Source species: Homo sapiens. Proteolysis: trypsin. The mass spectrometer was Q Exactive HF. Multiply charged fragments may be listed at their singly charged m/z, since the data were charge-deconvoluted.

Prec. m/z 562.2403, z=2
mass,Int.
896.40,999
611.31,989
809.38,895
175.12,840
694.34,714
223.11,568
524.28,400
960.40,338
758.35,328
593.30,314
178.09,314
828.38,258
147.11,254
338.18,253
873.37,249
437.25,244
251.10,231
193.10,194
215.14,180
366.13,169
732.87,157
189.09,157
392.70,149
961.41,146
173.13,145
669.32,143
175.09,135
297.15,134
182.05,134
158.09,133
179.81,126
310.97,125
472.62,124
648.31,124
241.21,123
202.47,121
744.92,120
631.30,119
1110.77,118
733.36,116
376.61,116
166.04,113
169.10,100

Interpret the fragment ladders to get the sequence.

A precursor at m/z 562.2403 with charge 2+ means a neutral mass of 1122.466 Da.

With water plus a proton (19.018) as the starting point, the y ladder from the C-terminus reads:
y1 175.12: +156.10 = R
y2 338.18: +163.06 = Y
y3 437.25: +99.07 = V
y4 524.28: +87.03 = S
y5 611.31: +87.03 = S
y6 758.35: +147.04 = M(+15.99)
y7 873.37: +115.02 = D
Difference between MH+ and the last y ion: 250.10 = possibly S + Y (order not shown)

b series | from N-terminus | start H+ (1.007):
b2 251.10: +250.09 = possibly C + F, or S + Y (order not shown)
b3 366.13: +115.03 = D

These steps get as far as (250.09 Da)DM[Oxidation]SSVYR, leaving the gaps open.

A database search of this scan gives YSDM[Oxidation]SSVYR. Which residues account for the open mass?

- YS: calculated 250.095, observed 250.09
The peptide's calculated mass is 1122.465 Da.

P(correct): 0.99
Peaks accounted for: y1-NH3 at 158.09, y1 at 175.12, a2 at 223.11, b2 at 251.10, y5-H2O 2+ at 297.15, y2 at 338.18, b3 at 366.13, y3 at 437.25, y4 at 524.28, y5-H2O at 593.30, y5 at 611.31, y6 at 758.35, y7-CH4SO at 809.38, y7 at 873.37, y8-CH4SO at 896.40